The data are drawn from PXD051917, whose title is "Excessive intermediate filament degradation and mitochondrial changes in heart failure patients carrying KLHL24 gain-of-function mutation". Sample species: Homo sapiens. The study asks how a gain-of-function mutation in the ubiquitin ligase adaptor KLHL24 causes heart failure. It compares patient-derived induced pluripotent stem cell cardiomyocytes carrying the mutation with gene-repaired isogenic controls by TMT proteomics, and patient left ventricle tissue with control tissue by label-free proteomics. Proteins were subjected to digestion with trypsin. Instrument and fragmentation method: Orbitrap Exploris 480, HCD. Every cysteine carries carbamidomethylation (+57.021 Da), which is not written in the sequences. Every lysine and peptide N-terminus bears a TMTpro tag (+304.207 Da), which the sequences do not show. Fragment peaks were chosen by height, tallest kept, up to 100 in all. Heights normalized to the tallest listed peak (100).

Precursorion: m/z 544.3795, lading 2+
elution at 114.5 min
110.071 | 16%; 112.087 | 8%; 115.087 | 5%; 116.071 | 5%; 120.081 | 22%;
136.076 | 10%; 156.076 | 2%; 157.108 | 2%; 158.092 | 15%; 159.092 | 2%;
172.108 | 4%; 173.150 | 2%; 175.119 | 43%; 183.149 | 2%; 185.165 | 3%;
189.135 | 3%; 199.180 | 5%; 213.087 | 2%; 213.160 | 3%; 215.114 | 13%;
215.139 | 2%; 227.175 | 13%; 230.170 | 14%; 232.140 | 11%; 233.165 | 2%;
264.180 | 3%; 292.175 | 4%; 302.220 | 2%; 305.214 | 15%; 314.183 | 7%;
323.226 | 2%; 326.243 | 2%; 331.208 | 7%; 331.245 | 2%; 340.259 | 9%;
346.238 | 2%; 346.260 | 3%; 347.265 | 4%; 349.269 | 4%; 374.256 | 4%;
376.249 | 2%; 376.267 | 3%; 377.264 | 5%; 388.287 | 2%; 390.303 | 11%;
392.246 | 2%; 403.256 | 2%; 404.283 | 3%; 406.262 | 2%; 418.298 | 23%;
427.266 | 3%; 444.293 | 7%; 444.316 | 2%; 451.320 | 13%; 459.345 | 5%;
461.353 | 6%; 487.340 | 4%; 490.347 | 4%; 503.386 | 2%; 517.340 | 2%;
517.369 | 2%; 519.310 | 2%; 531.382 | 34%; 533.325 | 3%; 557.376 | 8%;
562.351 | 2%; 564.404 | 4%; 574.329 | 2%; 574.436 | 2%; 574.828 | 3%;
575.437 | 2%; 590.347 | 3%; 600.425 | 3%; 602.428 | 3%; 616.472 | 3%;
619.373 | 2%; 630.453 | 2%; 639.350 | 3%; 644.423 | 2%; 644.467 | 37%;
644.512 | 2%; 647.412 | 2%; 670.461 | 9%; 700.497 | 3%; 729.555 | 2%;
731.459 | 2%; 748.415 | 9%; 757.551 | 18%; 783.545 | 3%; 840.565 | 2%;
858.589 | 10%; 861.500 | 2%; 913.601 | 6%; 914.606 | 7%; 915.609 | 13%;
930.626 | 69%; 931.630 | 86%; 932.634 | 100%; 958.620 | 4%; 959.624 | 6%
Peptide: LLILVGR (confidence 0.99)
Mods: only the fixed ones | Molecular formula: C45[13C]7H95N11[15N]2O11 | Calculated mass: 1086.7450 Da | Precursor error: -0.5 ppm | Matched intensity: 34% | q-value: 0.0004 | Species: Homo sapiens | Measured neutral mass: 1086.744 Da
Explained peaks: 112.087 is Imm-R-NH3, 157.108 is y1-H2O, 158.092 is y1-NH3, 175.119 is y1, 215.114 is y2-NH3, 232.140 is y2, 305.214 is tag ion, 314.183 is y3-NH3, 326.243 is int(ILV), 331.208 is y3, 340.259 is int(LIL), 390.303 is a1, 418.298 is b1, 427.266 is y4-NH3, 444.293 is y4, 503.386 is a2, 531.382 is b2, 557.376 is y5, 616.472 is a3, 644.467 is b3, 670.461 is y6, 729.555 is a4, 757.551 is b4